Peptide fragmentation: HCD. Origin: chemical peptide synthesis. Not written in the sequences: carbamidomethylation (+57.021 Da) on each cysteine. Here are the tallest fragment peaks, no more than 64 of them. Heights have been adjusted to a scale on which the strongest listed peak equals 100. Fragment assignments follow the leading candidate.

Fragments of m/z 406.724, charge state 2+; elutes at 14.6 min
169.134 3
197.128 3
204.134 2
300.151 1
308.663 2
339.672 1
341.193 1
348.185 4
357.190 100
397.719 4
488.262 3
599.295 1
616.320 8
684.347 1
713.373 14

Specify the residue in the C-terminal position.
Lysine, written K.

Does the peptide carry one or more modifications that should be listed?
No, nothing to report.

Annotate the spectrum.
ion	m/z
a2	169.134
b2	197.128
y2	204.134
y5-NH3^2	300.151
y5^2	308.663
y3	341.193
y6^2	357.190
precursor-H2O^2	397.719
y4	488.262
y5-NH3	599.295
y5	616.320
y6	713.373

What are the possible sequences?
VPQFHGK
Match probability: 99%
Alternatives: n/a